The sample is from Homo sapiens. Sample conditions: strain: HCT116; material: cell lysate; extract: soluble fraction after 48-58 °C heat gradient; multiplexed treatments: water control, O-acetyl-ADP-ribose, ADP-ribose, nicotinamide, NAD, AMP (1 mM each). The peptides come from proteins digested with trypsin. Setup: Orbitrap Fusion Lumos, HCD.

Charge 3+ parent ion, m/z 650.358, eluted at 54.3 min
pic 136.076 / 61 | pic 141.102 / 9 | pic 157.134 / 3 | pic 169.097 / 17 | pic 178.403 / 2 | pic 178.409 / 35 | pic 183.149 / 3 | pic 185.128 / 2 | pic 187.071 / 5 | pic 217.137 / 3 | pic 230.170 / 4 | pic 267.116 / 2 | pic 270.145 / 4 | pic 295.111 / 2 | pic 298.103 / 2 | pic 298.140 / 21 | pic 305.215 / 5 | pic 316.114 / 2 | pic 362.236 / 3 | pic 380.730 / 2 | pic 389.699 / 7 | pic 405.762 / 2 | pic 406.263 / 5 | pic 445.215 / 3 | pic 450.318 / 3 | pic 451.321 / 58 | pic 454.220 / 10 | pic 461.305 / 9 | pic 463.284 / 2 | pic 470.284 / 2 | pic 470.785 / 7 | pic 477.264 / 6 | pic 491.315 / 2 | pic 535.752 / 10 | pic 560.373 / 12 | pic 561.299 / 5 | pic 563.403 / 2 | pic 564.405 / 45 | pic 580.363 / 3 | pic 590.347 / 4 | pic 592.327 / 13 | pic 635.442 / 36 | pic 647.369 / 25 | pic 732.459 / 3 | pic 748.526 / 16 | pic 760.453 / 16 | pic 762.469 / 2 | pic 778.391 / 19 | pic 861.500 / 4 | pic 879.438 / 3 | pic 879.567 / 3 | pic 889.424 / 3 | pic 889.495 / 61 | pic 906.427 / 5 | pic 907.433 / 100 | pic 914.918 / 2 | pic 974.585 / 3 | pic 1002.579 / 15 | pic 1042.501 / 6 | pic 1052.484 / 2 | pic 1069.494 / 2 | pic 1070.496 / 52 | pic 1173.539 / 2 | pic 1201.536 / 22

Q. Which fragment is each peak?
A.
mz,ion
136.076,Imm-Y
157.134,internal LA-CO
185.128,internal LA
187.071,internal GE
267.116,internal YM-CO
295.111,internal YM
298.103,internal EGE-H2O
305.215,intact tag
316.114,internal EGE
406.263,b1
451.321,y1
463.284,b2
564.405,y2
592.327,b3
635.442,y3
748.526,y4
778.391,b5
879.438,a6
879.567,y5
889.424,b6-H2O
907.433,b6
1042.501,a7
1052.484,b7-H2O
1070.496,b7
1173.539,a8
1201.536,b8

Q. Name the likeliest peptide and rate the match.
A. (+304.21)-TGEGEEYMLALK(+304.21) (0.99)

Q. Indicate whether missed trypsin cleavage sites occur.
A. None.